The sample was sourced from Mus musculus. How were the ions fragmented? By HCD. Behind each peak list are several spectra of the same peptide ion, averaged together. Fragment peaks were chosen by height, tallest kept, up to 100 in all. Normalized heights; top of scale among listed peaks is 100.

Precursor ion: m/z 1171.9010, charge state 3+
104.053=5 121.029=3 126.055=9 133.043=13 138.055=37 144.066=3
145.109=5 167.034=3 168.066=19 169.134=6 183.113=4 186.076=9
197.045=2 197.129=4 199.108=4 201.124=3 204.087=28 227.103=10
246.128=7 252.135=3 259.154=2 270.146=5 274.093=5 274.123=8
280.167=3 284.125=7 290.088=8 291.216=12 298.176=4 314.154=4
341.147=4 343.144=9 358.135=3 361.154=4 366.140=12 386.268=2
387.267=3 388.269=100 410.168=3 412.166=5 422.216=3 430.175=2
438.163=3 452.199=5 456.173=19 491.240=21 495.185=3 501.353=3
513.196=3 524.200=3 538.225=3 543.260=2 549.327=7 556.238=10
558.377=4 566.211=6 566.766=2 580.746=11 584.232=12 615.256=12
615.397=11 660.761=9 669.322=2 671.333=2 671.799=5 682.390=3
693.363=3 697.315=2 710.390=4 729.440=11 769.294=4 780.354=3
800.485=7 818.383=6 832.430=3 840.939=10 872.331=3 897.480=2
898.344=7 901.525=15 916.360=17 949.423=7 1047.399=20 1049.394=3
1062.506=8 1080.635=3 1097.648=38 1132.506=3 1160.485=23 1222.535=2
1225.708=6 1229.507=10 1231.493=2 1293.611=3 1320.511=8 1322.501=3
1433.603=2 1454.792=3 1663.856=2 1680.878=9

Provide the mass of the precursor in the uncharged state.
By the relation M = (m/z − 1.00728) × 3, M is 3512.681 Da.

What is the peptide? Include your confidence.
1) (itraq4)-NYS(ph)PTEMIC(cam)ISSLLPEGGDGAPVTANGGLPK(itraq4) (99%)

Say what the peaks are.
imm. M at 104.053; imm. C(cam) at 133.043; tag ion at 145.109; PV-CO internal at 169.134; IS-H2O internal at 183.113; PV internal at 197.129; PT internal at 199.108; IS internal at 201.124; PE internal at 227.103; IC(cam)-CO internal at 246.128; b1 at 259.154; IC(cam) internal at 274.123; PVT-H2O internal at 280.167; PEG internal at 284.125; y1 at 291.216; PVT internal at 298.176; PEGG internal at 341.147; C(cam)IS-H2O internal at 343.144; C(cam)IS internal at 361.154; y2 at 388.269; b2 at 422.216; PEGGD internal at 456.173; b3-H3PO4 at 491.240; y3 at 501.353; PEGGDG internal at 513.196; y10^2+ at 549.327; y4 at 558.377; y5 at 615.397; y6 at 729.440; y7 at 800.485; b6-H3PO4 at 818.383; y17-NH3^2+ at 832.430; y17^2+ at 840.939; y18^2+ at 897.480; b6-H2O at 898.344; y8 at 901.525; b6 at 916.360; b7-H3PO4 at 949.423; b7 at 1047.399; b8-H3PO4 at 1062.506; y10 at 1097.648; b8 at 1160.485; b9-H3PO4 at 1222.535; y12 at 1225.708; b9 at 1320.511; b10 at 1433.603; y17-NH3 at 1663.856; y17 at 1680.878

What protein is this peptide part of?
P-selectin glycoprotein ligand 1 (Selplg, Q62170), residues 343 to 373.

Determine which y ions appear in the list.
y1, y2, y3, y4, y5, y6, y7, y8, y10, y12, y17 and y18.

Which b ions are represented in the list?
b1, b2, b6, b7, b8, b9 and b10.

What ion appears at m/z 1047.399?
m/z 1047.399 represents b7, namely the first 7 residues (NYSPTEM), charge 1+.